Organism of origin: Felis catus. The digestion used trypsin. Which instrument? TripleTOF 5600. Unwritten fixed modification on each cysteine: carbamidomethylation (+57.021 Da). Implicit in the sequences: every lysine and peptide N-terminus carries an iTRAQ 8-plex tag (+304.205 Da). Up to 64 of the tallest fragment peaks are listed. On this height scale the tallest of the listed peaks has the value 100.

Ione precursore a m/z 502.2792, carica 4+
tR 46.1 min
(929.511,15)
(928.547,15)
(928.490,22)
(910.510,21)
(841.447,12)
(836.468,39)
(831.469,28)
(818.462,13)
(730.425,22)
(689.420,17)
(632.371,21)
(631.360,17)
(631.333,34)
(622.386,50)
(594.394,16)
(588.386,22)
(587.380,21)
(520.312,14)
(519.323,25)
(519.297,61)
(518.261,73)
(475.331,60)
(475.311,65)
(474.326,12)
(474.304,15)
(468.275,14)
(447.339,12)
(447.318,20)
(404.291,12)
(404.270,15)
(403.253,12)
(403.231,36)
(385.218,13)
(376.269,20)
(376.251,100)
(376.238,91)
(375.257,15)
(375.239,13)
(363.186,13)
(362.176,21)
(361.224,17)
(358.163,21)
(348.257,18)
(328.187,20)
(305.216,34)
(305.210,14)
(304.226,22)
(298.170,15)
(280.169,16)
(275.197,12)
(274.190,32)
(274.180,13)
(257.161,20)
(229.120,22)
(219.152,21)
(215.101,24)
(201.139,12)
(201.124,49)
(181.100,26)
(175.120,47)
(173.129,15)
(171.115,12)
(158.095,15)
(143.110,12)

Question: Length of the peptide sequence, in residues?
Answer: Its length is 15 residues.

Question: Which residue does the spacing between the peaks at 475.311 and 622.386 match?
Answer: The gap comes to 147.075. The residue that fits is phenylalanine (F), residue mass 147.068.

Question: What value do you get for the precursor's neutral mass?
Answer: 2005.088 Da, where the mass equals 4 times (m/z − 1.00728).

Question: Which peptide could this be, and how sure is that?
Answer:
  AVFVDLEPTVIDEVR - firm, 99%

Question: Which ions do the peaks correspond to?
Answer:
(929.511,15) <?>
(928.547,15) <?>
(928.490,22) <?>
(910.510,21) <y8-H2O>
(841.447,12) <?>
(836.468,39) <b5>
(831.469,28) <y7>
(818.462,13) <b5-H2O>
(730.425,22) <?>
(689.420,17) <?>
(632.371,21) <?>
(631.360,17) <?>
(631.333,34) <y5>
(622.386,50) <b3>
(594.394,16) <a3>
(588.386,22) <?>
(587.380,21) <?>
(520.312,14) <?>
(519.323,25) <?>
(519.297,61) <?>
(518.261,73) <y4>
(475.331,60) <?>
(475.311,65) <b2>
(474.326,12) <?>
(474.304,15) <?>
(468.275,14) <?>
(447.339,12) <?>
(447.318,20) <a2>
(404.291,12) <?>
(404.270,15) <?>
(403.253,12) <?>
(403.231,36) <y3>
(385.218,13) <y3-H2O>
(376.269,20) <?>
(376.251,100) <b1>
(376.238,91) <?>
(375.257,15) <?>
(375.239,13) <?>
(363.186,13) <?>
(362.176,21) <?>
(361.224,17) <?>
(358.163,21) <int. DLE>
(348.257,18) <a1>
(328.187,20) <int. VDL>
(305.216,34) <intact tag>
(305.210,14) <?>
(304.226,22) <?>
(298.170,15) <?>
(280.169,16) <?>
(275.197,12) <?>
(274.190,32) <y2>
(274.180,13) <?>
(257.161,20) <y2-NH3>
(229.120,22) <?>
(219.152,21) <?>
(215.101,24) <?>
(201.139,12) <?>
(201.124,49) <?>
(181.100,26) <?>
(175.120,47) <y1>
(173.129,15) <?>
(171.115,12) <?>
(158.095,15) <y1-NH3>
(143.110,12) <?>

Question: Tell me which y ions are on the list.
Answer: y1, y2, y3, y4, y5 and y7.